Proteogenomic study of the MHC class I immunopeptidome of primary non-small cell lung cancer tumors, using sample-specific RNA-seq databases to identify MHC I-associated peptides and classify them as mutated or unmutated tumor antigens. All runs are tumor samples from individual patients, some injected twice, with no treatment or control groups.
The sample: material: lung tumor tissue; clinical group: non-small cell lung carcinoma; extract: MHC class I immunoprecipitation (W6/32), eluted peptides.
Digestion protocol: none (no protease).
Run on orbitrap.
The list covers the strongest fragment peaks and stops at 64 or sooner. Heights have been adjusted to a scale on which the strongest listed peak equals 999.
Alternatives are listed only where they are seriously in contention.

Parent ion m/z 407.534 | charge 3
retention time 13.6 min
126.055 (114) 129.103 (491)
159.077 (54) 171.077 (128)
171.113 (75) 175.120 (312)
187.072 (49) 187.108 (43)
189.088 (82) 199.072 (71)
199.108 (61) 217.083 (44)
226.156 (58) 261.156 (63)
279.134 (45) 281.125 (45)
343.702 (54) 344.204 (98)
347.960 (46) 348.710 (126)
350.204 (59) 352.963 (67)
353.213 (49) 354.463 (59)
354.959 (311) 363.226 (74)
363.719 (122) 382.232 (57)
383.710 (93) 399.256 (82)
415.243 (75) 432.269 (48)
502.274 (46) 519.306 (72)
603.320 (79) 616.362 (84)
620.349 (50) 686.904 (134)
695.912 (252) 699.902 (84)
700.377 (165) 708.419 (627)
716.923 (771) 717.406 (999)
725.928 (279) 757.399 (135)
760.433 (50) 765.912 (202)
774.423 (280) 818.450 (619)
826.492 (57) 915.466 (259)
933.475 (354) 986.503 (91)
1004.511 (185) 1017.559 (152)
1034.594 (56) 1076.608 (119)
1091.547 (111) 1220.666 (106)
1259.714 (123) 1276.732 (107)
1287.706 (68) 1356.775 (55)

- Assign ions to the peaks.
  y1 +R	175.120
y3 +TR	432.269
y4 +S	519.306
y5 +T	620.349
y6 +P	717.406
y7 +T	818.450
y8 +D	933.475
y9 +A	1004.511
y10 +S	1091.547
b2 +ES	217.083
y3-NH3	415.243
y4-NH3	502.274
y5-NH3	603.320
y6-NH3	700.377
y8-H2O	915.466
y9-H2O	986.503
b2-H2O	199.072
a2	189.088

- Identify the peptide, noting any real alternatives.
  ESADTPTSTRR
Posterior probability: 0.99
Competing matches: n/a

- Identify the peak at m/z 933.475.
  The peak at m/z 933.475 comes from y8, that is, the last 8 residues (DTPTSTRR), charge 1+.

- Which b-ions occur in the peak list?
  b2.